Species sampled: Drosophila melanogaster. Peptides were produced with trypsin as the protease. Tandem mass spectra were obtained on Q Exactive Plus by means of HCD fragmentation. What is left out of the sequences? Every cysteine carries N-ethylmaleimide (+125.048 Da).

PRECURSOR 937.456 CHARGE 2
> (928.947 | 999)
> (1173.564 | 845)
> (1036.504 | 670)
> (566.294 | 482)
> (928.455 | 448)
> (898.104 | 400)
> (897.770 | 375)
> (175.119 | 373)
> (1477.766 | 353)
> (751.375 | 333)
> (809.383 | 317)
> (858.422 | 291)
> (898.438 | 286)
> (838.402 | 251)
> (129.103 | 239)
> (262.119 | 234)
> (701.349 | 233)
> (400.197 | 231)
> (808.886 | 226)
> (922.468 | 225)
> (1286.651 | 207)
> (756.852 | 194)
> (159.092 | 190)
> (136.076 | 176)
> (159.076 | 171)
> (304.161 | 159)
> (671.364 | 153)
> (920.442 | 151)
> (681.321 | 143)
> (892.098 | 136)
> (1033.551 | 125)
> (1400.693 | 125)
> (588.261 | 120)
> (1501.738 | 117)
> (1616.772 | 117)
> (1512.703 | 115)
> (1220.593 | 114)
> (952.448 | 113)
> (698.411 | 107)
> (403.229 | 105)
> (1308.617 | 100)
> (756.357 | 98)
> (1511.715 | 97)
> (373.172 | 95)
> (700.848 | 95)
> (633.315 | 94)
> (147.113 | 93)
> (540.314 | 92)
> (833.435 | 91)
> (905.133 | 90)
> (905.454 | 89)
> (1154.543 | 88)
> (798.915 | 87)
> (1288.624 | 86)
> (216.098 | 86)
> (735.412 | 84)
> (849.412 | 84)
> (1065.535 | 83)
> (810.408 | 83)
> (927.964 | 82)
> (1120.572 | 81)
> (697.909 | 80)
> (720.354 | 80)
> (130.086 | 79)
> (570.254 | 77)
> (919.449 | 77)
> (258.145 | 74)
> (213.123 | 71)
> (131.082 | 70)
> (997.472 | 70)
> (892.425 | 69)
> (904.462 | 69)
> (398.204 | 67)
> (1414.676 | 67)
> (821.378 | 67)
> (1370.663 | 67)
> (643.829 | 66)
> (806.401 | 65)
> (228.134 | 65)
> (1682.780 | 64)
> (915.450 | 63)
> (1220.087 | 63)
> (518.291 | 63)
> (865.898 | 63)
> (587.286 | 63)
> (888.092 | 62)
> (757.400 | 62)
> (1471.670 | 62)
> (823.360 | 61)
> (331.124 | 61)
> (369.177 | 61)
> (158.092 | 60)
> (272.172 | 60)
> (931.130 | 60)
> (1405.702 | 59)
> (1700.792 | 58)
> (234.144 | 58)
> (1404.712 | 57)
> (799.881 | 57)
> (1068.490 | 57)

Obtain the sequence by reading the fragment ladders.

Precursor at m/z 937.456 and 2+, hence neutral mass 1872.897 Da.

y series, C-terminal end first, starting from the mass of water plus a proton (19.018):
y1 175.119: +156.101 = R
y2 304.161: +129.042 = E
y3 403.229: +99.068 = V
y4 566.294: +163.065 = Y
y5 681.321: +115.027 = D
y6 809.383: +128.062 = Q
y7 922.468: +113.085 = L/I
y8 1036.504: +114.036 = N
y9 1173.564: +137.060 = H
y10 1286.651: +113.087 = L/I
y11 1400.693: +114.042 = N
y12 1501.738: +101.045 = T
y13 1616.772: +115.034 = D
What is left from the last y ion to MH+: 257.13 = possibly A + W, or E + K, or R + T

b ladder (N-terminus first), start = proton (1.007):
b2 159.076: +158.069 = possibly A + S, or G + T
b3 258.145: +99.069 = V
b4 373.172: +115.027 = D
b6 588.261: +215.089 = possibly N + T, or Q + S
b7 701.349: +113.088 = L/I
b8 838.402: +137.053 = H
b9 952.448: +114.046 = N
b10 1065.535: +113.087 = L/I
b12 1308.617: +243.082 = possibly D + Q, or E + N, or G + W
b13 1471.670: +163.053 = Y
Delta (MH+ - H2O - last b): 384.22 = unidentified residues

These steps get as far as [158.069 Da]VDTNLHNLQDYVER, leaving the gaps open. Read L as L or I.

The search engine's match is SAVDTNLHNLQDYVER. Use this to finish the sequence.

158.069 Da is SA, whose residues add up to 158.069.
The peptide's calculated mass is 1872.897 Da.

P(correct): 99%
Explained peaks: 175.119: y1, 304.161: y2, 403.229: y3, 566.294: y4, 681.321: y5, 809.383: y6, 922.468: y7, 1036.504: y8, 1173.564: y9, 587.286: y9++, 1286.651: y10, 643.829: y10++, 1400.693: y11, 700.848: y11++, 1501.738: y12, 751.375: y12++, 1616.772: y13, 808.886: y13++, 858.422: y14++, 159.076: b2, 258.145: b3, 373.172: b4, 588.261: b6, 701.349: b7, 838.402: b8, 952.448: b9, 1065.535: b10, 1308.617: b12, 1471.670: b13, 158.092: y1-NH3, 799.881: y13-H2O++, 849.412: y14-H2O++, 570.254: b6-H2O, 821.378: b8-NH3, 1682.780: b15-NH3, 131.082: a2, 810.408: a8, 928.455: prec-H2O++, 928.947: prec-NH3++, 216.098: internal-TN, 228.134: internal-NL, 331.124: internal-DTN, 136.076: immonium Y